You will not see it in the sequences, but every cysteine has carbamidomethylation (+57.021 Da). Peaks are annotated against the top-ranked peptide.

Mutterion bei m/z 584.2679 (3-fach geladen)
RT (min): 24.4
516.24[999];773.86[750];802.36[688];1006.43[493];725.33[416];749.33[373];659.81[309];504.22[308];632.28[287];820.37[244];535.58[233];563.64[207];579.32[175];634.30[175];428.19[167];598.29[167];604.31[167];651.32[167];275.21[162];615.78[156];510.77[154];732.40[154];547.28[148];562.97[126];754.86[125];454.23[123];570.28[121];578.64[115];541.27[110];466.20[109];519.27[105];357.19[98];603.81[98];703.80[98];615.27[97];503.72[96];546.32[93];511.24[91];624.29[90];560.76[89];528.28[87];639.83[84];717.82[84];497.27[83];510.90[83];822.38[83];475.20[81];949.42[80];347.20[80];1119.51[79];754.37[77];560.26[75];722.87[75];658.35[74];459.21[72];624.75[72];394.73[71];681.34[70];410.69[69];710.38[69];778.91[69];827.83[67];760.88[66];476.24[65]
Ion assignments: {"y2": 275.21, "y4": 519.27, "y5": 634.30, "y6": 749.33, "y7": 820.37, "y7^2+": 410.69, "y8": 949.42, "y8^2+": 475.20, "y9": 1006.43, "y9^2+": 503.72, "y10": 1119.51, "y10^2+": 560.26, "y11^2+": 624.29, "y12^2+": 659.81, "y13^2+": 725.33, "y14^2+": 773.86, "y14^3+": 516.24, "y15^2+": 802.36, "b5": 504.22, "b6": 632.28, "y8-18^2+": 466.20, "y11-17^2+": 615.78, "y10^2+ M+1": 560.76}
Top hit: FGPMAQIGEADDEDKK
Chance of being right: 0.99
Elemental formula: C74H115N19O28S
Calculated mass: 1749.7880 Da
Matched intensity: 58%
Bonds covered: 13 of 15
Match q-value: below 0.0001
From protein: DNA topoisomerase 1 (topA, A0A444W1P6)
Residues whose order the peaks leave open: E13-D14

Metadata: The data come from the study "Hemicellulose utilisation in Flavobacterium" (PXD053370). Material from Flavobacterium sp. F52 was analysed. Recorded for this sample: strain: DSM2064 (UW101); material: whole cells; medium: minimal A medium with xyloglucan. Cleaved with trypsin. Instrument of acquisition: Orbitrap Fusion.